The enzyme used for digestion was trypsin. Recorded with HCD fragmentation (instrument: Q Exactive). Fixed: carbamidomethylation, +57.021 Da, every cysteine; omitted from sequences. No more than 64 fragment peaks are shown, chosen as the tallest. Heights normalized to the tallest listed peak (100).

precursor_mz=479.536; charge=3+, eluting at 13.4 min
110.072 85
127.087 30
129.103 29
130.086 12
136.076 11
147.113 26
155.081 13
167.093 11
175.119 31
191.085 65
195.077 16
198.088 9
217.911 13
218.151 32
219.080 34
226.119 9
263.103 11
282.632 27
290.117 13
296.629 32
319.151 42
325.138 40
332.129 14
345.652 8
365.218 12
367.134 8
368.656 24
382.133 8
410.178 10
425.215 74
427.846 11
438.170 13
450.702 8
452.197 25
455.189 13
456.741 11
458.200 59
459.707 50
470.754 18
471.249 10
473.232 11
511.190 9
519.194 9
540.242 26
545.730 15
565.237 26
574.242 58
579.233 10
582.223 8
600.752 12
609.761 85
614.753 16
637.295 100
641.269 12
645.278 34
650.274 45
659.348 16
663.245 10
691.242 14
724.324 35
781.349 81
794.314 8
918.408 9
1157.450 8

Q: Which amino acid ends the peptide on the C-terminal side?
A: The residue is arginine (R).

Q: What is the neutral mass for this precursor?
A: Neutral mass: 1435.586 Da; formula: (m/z − 1.00728) × 3.

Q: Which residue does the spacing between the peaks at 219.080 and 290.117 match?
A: Taking the difference yields 71.037, in agreement with alanine (A), residue mass 71.037.

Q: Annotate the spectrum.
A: imm H (110.07), imm Y (136.08), b2-CH4SO (155.08), y1 (175.12), a2 (191.09), b2 (219.08), b3-CH4SO (226.12), b3 (290.12), y5++ (319.15), internal GGDH (367.13), y3 (425.22), y8-H2O++ (450.70), b6-CH4SO (455.19), precursor-CH4SO+++ (458.20), y8++ (459.71), y4 (540.24), y10++ (545.73), y11-H2O++ (565.24), y11++ (574.24), y12-H2O++ (600.75), y12++ (609.76), y5 (637.30), y13++ (645.28), y6 (724.32), y7 (781.35), y8 (918.41)

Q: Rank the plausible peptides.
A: {"M[Oxidation]AAGGDHGSPDSYR": "99%"}

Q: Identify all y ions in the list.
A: y1, y3, y4, y5, y6, y7, y8, y10, y11, y12 and y13.

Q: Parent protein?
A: Adenylosuccinate lyase (ADSL, P30566), residues 1 to 14.

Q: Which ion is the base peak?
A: The peak at m/z 637.295 is assigned to y5, which represents the last 5 residues (PDSYR), charge 1+.